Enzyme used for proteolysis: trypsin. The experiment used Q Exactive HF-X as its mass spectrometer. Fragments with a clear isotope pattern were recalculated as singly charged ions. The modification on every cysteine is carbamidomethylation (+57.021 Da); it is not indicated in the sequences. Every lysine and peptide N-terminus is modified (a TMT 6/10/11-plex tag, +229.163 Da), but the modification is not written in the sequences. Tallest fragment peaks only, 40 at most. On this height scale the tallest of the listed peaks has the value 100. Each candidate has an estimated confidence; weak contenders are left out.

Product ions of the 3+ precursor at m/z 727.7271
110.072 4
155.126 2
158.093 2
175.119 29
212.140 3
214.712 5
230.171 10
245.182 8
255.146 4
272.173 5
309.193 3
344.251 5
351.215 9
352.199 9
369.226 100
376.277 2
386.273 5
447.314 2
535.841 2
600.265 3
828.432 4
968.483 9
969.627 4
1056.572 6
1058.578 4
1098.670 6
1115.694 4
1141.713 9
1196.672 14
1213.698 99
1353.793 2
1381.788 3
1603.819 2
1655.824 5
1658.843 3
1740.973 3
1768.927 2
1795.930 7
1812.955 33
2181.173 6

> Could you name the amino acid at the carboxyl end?
R, arginine.

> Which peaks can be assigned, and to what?
175.119	y1
272.173	y2
369.226	y3
968.483	y10
386.273	b1
969.627	b4
1098.670	b5
1213.698	b6
1381.788	b8
1812.955	b13
158.093	y1-NH3
255.146	y2-NH3
351.215	y3-H2O
352.199	y3-NH3
1196.672	b6-NH3
1353.793	a8
2181.173	precursor
828.432	int(PKEED)
230.171	intact tag

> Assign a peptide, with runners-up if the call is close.
RPKEEDPATGTGDPPR (prob. 0.99)

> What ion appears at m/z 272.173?
Identity of m/z 272.173: y2 - the last 2 residues (PR), charge 1+.

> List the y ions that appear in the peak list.
y1, y2, y3 and y10.

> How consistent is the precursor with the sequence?
Using the theoretical m/z of 727.7270, one obtains an error of +0.2 ppm.